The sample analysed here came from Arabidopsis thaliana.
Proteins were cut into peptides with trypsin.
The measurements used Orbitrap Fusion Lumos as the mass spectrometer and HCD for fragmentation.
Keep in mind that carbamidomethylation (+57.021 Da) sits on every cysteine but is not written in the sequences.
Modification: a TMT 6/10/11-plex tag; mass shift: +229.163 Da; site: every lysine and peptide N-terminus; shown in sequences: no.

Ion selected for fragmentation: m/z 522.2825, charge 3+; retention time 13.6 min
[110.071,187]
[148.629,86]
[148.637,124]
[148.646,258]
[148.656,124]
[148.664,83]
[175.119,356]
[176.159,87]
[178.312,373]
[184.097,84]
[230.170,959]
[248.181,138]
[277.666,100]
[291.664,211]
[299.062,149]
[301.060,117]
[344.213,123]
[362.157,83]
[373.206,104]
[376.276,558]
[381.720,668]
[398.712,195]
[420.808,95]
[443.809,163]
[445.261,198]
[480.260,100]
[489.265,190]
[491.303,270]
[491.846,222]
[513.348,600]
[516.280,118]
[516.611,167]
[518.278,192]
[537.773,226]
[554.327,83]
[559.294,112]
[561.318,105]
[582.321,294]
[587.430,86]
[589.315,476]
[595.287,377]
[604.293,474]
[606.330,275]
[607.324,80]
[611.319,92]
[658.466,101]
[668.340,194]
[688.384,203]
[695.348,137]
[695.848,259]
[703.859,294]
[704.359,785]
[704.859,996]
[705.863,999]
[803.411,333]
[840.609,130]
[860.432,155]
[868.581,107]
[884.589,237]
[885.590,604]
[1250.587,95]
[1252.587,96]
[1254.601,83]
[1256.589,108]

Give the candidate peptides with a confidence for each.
{"NSSAVDRDDK": "99%"}

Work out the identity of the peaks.
230.170 is tag ion, 381.720 is y4(2+), 376.276 is y1, 589.315 is b4, 595.287 is b9(2+), 803.411 is b6, 606.330 is y3, 491.303 is y2, 537.773 is b8(2+), 688.384 is b5, 518.278 is b3, 516.611 is p-17(3+), 860.432 is y5-17, 344.213 is b1, 516.280 is p-18(3+), 559.294 is y8-17(2+), 561.318 is a4, 373.206 is y4-17(2+), 480.260 is b7(2+), 611.319 is y9(2+)

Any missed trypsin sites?
Cleavage did not occur after R7; the total is 1.